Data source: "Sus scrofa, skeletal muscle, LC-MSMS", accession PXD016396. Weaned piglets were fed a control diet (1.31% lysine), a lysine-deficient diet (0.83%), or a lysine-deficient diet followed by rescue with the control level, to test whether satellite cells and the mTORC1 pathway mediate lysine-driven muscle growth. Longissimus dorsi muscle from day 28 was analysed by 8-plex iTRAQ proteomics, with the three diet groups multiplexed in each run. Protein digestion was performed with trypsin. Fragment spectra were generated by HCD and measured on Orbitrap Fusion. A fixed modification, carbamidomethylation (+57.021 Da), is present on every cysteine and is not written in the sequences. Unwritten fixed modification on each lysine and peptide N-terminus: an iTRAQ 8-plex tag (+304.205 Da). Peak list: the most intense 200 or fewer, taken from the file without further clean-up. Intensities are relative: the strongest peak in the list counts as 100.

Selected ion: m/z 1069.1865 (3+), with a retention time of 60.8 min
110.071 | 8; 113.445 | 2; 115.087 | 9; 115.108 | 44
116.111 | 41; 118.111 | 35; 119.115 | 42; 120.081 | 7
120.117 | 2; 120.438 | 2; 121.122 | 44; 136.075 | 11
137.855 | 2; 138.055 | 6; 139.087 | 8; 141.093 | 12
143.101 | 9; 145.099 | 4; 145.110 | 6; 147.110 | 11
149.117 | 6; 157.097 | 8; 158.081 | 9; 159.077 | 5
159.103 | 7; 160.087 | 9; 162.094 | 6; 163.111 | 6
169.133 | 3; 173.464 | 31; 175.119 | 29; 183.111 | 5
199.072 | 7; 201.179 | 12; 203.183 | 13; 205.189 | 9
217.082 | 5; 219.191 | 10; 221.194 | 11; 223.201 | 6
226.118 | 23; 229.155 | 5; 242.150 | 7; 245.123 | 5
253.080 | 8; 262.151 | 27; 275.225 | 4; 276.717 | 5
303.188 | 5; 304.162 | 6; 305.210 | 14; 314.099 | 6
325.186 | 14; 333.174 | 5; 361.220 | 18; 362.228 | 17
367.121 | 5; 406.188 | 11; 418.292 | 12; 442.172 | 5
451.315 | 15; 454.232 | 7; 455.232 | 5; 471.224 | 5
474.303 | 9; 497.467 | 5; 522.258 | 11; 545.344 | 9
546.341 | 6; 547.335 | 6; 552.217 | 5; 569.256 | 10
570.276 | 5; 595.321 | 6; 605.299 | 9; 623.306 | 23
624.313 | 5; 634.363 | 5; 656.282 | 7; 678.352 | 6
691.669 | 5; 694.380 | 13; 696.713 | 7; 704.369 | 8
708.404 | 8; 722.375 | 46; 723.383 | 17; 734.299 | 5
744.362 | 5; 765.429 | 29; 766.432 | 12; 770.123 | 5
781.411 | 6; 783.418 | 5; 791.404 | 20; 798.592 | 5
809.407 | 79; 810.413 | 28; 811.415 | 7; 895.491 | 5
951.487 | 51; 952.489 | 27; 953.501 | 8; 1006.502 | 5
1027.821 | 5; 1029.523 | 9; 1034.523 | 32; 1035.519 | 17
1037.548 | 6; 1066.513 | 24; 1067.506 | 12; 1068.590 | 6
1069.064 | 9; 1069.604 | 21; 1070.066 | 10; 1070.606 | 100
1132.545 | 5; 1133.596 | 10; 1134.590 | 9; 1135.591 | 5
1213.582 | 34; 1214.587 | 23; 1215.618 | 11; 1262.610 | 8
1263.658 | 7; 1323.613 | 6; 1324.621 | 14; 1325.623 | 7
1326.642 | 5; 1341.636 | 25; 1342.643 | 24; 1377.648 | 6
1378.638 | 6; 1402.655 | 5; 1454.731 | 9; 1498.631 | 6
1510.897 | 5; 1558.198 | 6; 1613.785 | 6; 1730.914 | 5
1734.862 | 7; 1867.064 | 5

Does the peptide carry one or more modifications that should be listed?
No modifications to list.

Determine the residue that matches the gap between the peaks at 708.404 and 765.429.
Peak-to-peak difference 57.025; matches glycine (G), residue mass 57.021.

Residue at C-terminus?
Arginine, symbol R.

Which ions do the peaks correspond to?
175.119 y1
262.151 y2
361.220 y3
474.303 y4
545.344 y5
708.404 y6
765.429 y7
951.487 y9
1066.513 y10
1213.582 y11
1341.636 y12
1454.731 y13
522.258 b2
623.306 b3
722.375 b4
809.407 b5
1034.523 b7
1133.596 b8
1262.610 b9
1377.648 b10
245.123 y2-NH3
1323.613 y12-H2O
1324.621 y12-NH3
605.299 b3-H2O
704.369 b4-H2O
791.404 b5-H2O
595.321 a3
694.380 a4
781.411 a5
159.077 GT internal
199.072 SE-H2O internal
217.082 SE internal
226.118 PQ internal
242.150 IQ internal
325.186 PQV internal
454.232 PQVE internal
569.256 PQVED internal
136.075 imm. Y
305.210 intact tag
115.108 reporter ion
116.111 reporter ion
118.111 reporter ion
119.115 reporter ion
120.117 reporter ion
121.122 reporter ion
624.313 b3 isotope
723.383 b4 isotope
766.432 y7 isotope
810.413 b5 isotope
811.415 b5 2nd isotope
952.489 y9 isotope
953.501 y9 2nd isotope
1035.519 b7 isotope
1134.590 b8 isotope
1135.591 b8 2nd isotope
1214.587 y11 isotope
1325.623 y12-NH3 isotope
1342.643 y12 isotope

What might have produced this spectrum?
GCTVSPQVEDSEGTIQFDGEGYALVSR
Certainty: 90%
Runners-up: none found

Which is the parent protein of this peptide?
Laminin subunit alpha-2 (A0A8D1AS40), residues 2436 to 2462; number of other genes with the same peptide: 24.

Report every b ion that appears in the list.
b2, b3, b4, b5, b7, b8, b9 and b10.

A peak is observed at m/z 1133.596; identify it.
For m/z 1133.596, the assignment is b8: the first 8 residues (GCTVSPQV), charge 1+.

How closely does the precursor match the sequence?
Expected m/z 1069.1802; deviation +5.9 ppm.